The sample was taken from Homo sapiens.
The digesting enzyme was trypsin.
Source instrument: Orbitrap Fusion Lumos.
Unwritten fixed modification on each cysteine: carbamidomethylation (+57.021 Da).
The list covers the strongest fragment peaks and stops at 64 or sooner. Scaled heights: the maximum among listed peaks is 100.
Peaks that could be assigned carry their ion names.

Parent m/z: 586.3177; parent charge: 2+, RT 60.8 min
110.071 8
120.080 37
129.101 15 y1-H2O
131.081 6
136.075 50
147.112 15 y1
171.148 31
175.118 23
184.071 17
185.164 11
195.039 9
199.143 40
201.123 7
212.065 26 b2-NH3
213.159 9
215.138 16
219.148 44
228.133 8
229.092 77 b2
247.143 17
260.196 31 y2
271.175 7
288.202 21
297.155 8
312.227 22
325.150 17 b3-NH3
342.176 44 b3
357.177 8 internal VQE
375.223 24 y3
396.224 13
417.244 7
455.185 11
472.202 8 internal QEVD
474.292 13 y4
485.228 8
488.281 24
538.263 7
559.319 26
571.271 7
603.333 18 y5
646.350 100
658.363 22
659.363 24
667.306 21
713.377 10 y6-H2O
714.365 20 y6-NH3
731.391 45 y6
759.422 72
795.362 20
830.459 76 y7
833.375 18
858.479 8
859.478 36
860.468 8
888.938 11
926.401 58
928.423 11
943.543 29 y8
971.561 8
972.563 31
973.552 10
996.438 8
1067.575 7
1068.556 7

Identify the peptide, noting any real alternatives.
NNLVQEVDLK
Certainty: high
Further peaks fit a co-eluting peptide: VFDKDGNGYISAAELR/3 at m/z 585.63, with y1 175.118, b2 247.143, y2 288.202, y3 417.244, y4 488.281, y5 559.319, y6 646.350, b8 833.375, b9 996.438